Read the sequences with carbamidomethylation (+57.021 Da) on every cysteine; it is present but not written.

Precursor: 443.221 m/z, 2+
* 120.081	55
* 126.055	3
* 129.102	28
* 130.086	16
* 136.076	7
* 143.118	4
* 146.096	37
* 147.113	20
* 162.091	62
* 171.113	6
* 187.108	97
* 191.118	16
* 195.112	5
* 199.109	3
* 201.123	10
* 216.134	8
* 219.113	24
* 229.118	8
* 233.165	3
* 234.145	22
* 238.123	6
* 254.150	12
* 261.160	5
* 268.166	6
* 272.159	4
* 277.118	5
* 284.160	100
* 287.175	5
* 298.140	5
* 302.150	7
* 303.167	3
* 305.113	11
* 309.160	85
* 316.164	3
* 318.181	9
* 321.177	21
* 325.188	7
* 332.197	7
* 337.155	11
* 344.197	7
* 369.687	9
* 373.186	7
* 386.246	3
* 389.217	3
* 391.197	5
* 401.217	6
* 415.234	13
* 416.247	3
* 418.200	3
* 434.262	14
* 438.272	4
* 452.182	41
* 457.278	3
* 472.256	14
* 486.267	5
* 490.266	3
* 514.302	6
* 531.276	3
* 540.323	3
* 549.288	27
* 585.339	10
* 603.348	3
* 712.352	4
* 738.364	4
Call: (+26.02)-FYDLSSK (90%)
Theoretical neutral mass: 884.4280 Da
Matched intensity: 43%
Taxon: Homo sapiens
Order not shown by the fragments: none
Explained peaks:
| m/z | ion |
|---|---|
| 309.16 | a2 |
| 120.08 | Imm-F |
| 452.18 | b3 |
| 146.10 | a1 |
| 129.10 | y1-H2O |
| 549.29 | y5 |
| 234.15 | y2 |
| 321.18 | y3 |
| 147.11 | y1 |
| 130.09 | y1-NH3 |
| 434.26 | y4 |
| 337.16 | b2 |
| 216.13 | y2-H2O |
| 136.08 | Imm-Y |
| 712.35 | y6 |
| 531.28 | y5-H2O |
| 303.17 | y3-H2O |
| 416.25 | y4-H2O |

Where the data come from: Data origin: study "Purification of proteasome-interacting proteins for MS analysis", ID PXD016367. Derived from Homo sapiens. Formaldehyde cross-linking, lysis with bortezomib, anti-FLAG agarose pull-down, 3xFLAG peptide elution, decrosslinking in LDS buffer, short SDS-PAGE, in-gel trypsin digestion, LC-MS/MS on Q Exactive. Recorded for this sample: strain: HCT116; material: cells; genotype: PSMD6-EGFP-3xFLAG knock-in (homozygous); treatment: formaldehyde cross-linking 0.2%; extract: anti-FLAG pull-down, FLAG peptide elution. The proteins had been digested by trypsin. How were the spectra acquired? On Q Exactive, using HCD.